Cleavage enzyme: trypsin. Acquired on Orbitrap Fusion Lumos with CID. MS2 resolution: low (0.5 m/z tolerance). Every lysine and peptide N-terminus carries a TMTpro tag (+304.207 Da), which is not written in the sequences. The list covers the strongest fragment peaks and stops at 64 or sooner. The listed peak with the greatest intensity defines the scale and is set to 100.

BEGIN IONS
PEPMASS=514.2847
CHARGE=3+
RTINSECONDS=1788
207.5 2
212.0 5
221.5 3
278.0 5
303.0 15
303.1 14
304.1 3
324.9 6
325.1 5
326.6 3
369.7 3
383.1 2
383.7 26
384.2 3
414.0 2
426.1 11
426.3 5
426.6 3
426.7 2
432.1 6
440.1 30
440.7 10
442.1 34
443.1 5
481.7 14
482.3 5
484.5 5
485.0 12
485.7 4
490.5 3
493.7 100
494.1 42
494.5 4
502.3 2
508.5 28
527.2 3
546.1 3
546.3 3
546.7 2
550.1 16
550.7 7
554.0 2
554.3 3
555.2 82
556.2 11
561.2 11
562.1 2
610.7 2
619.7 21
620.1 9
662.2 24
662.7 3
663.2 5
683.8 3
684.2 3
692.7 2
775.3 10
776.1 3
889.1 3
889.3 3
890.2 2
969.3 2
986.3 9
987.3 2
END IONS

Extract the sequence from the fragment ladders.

The precursor sits at m/z 514.2847 with charge 3+, so the neutral mass is 1539.832 Da.

In the y series, reading runs from the C-terminus and begins at water plus a proton (19.018):
y2 303.0: +284.0 = possibly F + H, or H + M(+15.99), or Q + R (order not shown)
y3 432.1: +129.1 = E
y4 561.2: +129.1 = E
y5 662.2: +101.0 = T
y6 775.3: +113.1 = L/I
y7 889.3: +114.0 = N
y8 986.3: +97.0 = P
Delta mass, final y ion to intact peptide (MH+): 554.5 = possibly C + F, or C + M(+15.99), or H + L/I, or S + Y, after taking off the terminal +304.21 (order not shown)

From these steps alone: [554.5 Da]PNLTEE[284.0 Da]. Leu and Ile weigh the same, so both are written L.

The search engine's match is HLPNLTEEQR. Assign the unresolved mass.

The gap of 554.5 is (tmtpro)-HL, calculated 554.350.
The gap of 284.0 is QR, calculated 284.160.
Peptide mass: 1539.833 Da (calculated).

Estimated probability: 0.99
Peak assignments: b1++ (221.5); y2 (303.0); b3++ (326.6); b4++ (383.7); y3 (432.1); b5++ (440.1); b1 (442.1); b1 M+1 (443.1); b6-H2O++ (481.7); y8++ (493.7); precursor-H2O+++ (508.5); a2 (527.2); y9++ (550.1); b2 or b7++ (555.2); y4 (561.2); y4 M+1 (562.1); b8++ (619.7); y5 (662.2); b9++ (683.8); y6 (775.3); y6 M+1 (776.1); y7 (889.3); y8 (986.3); y8 M+1 (987.3)